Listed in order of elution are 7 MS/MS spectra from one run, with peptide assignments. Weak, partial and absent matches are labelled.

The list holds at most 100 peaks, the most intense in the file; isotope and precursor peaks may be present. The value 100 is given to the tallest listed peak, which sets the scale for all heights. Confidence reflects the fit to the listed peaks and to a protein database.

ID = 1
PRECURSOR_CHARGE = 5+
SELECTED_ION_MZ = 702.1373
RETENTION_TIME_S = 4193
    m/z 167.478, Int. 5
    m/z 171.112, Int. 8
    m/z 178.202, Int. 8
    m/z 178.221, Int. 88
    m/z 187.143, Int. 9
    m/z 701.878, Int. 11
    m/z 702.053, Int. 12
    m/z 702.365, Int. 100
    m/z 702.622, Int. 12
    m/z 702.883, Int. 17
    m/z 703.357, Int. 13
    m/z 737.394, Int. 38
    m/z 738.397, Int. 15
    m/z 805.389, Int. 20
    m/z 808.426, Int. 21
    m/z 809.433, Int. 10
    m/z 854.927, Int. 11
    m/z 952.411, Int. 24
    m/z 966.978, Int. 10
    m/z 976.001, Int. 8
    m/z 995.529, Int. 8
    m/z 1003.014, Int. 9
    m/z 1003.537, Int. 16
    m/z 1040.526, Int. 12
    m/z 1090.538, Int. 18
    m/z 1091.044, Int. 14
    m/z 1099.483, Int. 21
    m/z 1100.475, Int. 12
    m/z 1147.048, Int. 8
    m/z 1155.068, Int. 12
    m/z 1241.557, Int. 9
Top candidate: GIDSEGHAANFVETEQIVHYN[Deamidated]GSK[GG]ASFVQTR - 0.90
Mods: deamidation on N21 and a diglycine remnant of ubiquitin on K24
Elemental formula: C151H228N44O53
Monoisotopic mass: 3505.6498 Da
Mass error: +0.1 ppm
Explained intensity: 38%
Precursor neutral mass: 3505.650 Da
Matched peaks: 737.394 y6, 808.426 y7, 805.389 y13^2+, 854.927 y14^2+, 1090.538 y18^2+, 1155.068 y19^2+, 171.112 b2, 952.411 b10, 1099.483 b11, 966.978 y16-NH3^2+, 738.397 y6 isotope, 809.433 y7 isotope, 1091.044 y18^2+ isotope

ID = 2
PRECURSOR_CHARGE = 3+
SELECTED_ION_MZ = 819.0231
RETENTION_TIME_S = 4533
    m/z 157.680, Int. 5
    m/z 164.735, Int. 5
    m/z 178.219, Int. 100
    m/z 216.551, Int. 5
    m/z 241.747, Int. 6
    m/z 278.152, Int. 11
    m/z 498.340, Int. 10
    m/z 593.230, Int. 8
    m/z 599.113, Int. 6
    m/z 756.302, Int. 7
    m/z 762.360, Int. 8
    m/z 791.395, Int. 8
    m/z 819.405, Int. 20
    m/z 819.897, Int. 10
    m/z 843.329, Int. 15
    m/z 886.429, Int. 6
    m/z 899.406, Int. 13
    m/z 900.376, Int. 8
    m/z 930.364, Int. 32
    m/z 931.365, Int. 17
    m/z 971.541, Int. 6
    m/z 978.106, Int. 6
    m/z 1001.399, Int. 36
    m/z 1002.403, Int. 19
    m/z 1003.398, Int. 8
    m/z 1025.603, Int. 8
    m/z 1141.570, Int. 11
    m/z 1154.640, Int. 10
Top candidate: SGETWDSK[GG]FSTIASSYEEC[Carbamidomethyl]R via the M+1 peak - 0.90
Mods: a diglycine remnant of ubiquitin on K8 and carbamidomethylation on C19
Elemental formula: C103H152N28O40S
Monoisotopic mass: 2453.0441 Da
Explained intensity: 35%
Precursor neutral mass: 2454.047 Da (M+1 peak)
Matched peaks: 593.230 y4, 756.302 y5, 843.329 y6, 930.364 y7, 1001.399 y8, 931.365 y7 isotope, 1002.403 y8 isotope, 1003.398 y8 2nd isotope

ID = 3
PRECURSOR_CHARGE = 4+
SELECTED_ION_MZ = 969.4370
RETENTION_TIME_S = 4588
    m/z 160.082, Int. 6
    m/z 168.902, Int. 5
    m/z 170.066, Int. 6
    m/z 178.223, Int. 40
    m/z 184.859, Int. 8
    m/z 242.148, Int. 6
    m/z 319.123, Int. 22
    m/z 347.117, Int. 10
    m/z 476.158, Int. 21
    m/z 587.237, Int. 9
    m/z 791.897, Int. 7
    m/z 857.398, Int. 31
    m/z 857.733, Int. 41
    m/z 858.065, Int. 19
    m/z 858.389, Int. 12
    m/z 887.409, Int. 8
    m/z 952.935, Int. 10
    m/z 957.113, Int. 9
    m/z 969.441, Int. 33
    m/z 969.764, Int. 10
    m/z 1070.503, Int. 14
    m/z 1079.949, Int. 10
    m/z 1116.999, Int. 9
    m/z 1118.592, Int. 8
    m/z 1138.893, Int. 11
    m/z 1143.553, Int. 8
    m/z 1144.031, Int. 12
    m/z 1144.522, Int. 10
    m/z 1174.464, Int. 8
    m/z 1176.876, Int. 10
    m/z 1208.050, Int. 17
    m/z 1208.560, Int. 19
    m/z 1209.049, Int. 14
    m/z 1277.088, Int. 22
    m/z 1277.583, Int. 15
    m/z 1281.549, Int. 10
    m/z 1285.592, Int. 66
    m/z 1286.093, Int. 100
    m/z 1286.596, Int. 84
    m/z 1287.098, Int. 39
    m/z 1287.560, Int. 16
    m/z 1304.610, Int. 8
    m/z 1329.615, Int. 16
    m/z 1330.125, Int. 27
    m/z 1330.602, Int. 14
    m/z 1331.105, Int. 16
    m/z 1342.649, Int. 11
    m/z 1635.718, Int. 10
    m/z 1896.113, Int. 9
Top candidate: C[Carbamidomethyl]WEVQDSGQTIPK[GG]AQQMHTGPVLDVC[Carbamidomethyl]WSDDGSK via the M+1 peak - 0.55
Precursor neutral mass: 3873.719 Da (M+1 peak)
Matched peaks: 1281.549 y11, 1635.718 y15, 1285.592 y22^2+, 857.398 y22^3+, 347.117 b2, 476.158 b3, 1277.088 y22-NH3^2+, 1174.464 b10-NH3, 319.123 a2, 857.733 y22^3+ isotope, 858.065 y22^3+ 2nd isotope, 1277.583 y22-NH3^2+ isotope, 1286.093 y22^2+ isotope, 1286.596 y22^2+ 2nd isotope, 1287.098 y22^2+ 3rd isotope

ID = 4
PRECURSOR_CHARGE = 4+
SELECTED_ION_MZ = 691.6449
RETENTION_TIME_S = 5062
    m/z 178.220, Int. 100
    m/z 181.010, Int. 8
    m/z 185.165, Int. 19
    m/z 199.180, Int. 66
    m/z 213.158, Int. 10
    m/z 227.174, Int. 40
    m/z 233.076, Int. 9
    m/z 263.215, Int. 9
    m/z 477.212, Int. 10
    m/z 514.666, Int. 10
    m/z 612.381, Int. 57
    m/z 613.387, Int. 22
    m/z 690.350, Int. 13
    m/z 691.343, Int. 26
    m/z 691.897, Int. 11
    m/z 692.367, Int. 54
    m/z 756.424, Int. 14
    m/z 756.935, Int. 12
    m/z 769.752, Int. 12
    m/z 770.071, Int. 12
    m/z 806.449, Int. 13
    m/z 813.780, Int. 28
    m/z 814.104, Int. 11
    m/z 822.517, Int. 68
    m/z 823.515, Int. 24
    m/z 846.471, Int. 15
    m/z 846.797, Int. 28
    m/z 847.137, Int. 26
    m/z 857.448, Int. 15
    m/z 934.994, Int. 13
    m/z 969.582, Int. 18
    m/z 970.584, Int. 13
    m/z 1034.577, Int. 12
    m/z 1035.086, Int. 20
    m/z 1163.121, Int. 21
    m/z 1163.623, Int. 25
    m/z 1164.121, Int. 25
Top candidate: LIVIEEK[GG]DVVYK[GG]HFPIPLINR - 0.35
Precursor neutral mass: 2762.550 Da
Matched peaks: 612.381 y5, 822.517 y7, 969.582 y8, 756.424 y11^2+, 1163.121 y17^2+, 846.471 y19^3+, 227.174 b2, 199.180 a2, 185.165 int IV-CO, 213.158 int IV, 613.387 y5 isotope, 823.515 y7 isotope, 970.584 y8 isotope, 1163.623 y17^2+ isotope, 1164.121 y17^2+ 2nd isotope

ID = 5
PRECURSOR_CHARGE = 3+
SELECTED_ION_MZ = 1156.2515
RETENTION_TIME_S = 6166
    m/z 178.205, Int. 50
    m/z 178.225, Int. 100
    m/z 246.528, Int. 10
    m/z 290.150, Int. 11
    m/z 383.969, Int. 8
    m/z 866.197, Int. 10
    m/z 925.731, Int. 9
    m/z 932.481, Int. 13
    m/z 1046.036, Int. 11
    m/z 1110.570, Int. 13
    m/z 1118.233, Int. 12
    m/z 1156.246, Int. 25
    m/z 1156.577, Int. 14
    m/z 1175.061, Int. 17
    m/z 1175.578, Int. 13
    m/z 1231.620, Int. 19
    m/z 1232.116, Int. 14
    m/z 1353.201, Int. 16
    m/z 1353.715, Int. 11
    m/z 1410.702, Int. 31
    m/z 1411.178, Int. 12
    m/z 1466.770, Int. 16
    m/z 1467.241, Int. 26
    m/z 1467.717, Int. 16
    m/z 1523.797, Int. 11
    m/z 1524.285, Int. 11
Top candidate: AFAMIIDK[GG]LEEDISSSMTNSTAASRPPVTLR via the M+1 peak - 0.60
Precursor neutral mass: 3465.733 Da (M+1 peak)
Matched peaks: 1046.036 y20^2+, 1110.570 y21^2+, 1175.061 y22^2+, 1231.620 y23^2+, 1466.770 y26^2+, 290.150 b3, 1232.116 y23^2+ isotope

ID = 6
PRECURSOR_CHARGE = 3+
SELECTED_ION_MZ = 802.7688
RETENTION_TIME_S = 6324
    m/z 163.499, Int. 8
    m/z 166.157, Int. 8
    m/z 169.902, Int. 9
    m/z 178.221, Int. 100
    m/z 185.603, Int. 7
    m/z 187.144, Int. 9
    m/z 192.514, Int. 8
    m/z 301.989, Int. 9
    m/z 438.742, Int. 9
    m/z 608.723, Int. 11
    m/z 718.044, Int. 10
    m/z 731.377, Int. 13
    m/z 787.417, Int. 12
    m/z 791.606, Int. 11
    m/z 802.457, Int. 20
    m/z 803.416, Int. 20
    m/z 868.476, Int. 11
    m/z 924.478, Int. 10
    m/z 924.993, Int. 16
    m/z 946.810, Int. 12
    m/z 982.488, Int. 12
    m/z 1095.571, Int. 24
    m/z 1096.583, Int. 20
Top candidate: ITTK[GG]NAFGLHLIDFMSEILK via the M+1 peak - 0.60
Precursor neutral mass: 2405.285 Da (M+1 peak)
Matched peaks: 187.144 y3^2+, 982.488 y8, 1095.571 y9, 924.478 y16^2+, 1096.583 y9 isotope

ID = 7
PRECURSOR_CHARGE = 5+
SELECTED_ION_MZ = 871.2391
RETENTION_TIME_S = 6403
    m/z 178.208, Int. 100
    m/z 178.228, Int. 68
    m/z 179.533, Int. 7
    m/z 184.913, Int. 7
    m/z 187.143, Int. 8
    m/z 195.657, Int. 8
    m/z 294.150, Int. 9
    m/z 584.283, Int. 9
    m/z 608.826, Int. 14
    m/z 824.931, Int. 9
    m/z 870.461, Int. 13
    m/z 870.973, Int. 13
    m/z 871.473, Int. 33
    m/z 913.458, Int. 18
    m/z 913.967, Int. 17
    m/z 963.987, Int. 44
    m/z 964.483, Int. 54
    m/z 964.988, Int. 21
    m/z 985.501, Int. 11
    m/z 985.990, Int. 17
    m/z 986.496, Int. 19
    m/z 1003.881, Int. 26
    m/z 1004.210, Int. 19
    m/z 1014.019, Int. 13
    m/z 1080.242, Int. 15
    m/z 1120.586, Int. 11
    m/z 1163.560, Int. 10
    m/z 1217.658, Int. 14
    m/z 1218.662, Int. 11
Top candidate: TGQK[GG]LVEWHQLDVSSFLDQVTGFLGEHGQLDGLSSSPPK via the M+1 peak - 0.60
Precursor neutral mass: 4351.159 Da (M+1 peak)
Matched peaks: 913.458 y18^2+, 963.987 y19^2+, 824.931 b13^2+, 985.501 b16^2+, 913.967 y18^2+ isotope, 964.483 y19^2+ isotope, 964.988 y19^2+ 2nd isotope

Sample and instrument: Derived from Homo sapiens. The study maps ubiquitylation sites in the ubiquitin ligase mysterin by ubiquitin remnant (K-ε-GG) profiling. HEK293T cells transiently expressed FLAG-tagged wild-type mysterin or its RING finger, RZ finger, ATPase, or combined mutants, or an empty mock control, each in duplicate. The sample: strain: HEK293T; material: cells; genotype: mysterin RING finger mutant (H4014N) overexpression; extract: K-ε-GG ubiquitin remnant peptide enrichment. The protease here was trypsin. Data were collected with HCD fragmentation on Orbitrap Fusion Lumos.